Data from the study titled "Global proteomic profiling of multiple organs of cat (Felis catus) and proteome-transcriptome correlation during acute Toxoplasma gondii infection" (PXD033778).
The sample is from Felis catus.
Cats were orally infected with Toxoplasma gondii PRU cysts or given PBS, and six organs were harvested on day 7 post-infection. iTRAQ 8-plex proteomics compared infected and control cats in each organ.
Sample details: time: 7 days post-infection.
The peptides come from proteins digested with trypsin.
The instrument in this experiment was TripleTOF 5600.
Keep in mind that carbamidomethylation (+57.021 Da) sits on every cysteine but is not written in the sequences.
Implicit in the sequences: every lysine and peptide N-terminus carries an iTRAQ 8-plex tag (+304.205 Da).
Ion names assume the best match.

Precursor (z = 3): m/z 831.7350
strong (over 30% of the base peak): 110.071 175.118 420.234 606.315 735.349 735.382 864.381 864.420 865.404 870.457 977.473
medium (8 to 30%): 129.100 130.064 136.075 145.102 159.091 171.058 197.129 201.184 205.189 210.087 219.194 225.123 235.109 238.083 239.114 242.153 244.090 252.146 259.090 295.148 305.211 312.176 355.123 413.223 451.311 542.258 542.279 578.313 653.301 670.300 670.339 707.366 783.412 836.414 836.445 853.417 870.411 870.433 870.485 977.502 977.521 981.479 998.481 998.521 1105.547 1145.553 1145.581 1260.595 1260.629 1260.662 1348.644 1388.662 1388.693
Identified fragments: y1 (175.118); y2 (312.176); y3 (413.223); y4 (542.258); y5 (670.339); y6 (783.412); y7 (870.433); y8 (998.521); y9 (1145.581); y10 (1260.595); y11 (1388.662); b1 (420.234); b2 (606.315); b3 (735.349); b4 (864.420); b5 (977.502); b6 (1105.547); b8 (1348.644); y2-NH3 (295.148); y5-NH3 (653.301); y7-NH3 (853.417); y8-NH3 (981.479); a2 (578.313); a3 (707.366); a4 (836.414); internal-TH (239.114); internal-QD (244.090); internal-EE (259.090); imm(H) (110.071); imm(W) (159.091); intact tag (305.211)
First choice: DWEELQQDFQSLQETHR, 99%
Modifications: only the fixed ones; Chemical formula: C101[13C]7H161N30[15N]O37; Calculated monoisotopic mass: 2492.1875 Da; Precursor error: -1.7 ppm; Matched intensity: 56%; Cleavages seen: 16 of 16; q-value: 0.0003; Precursor neutral mass: 2492.183 Da; Residues the ladder does not order: none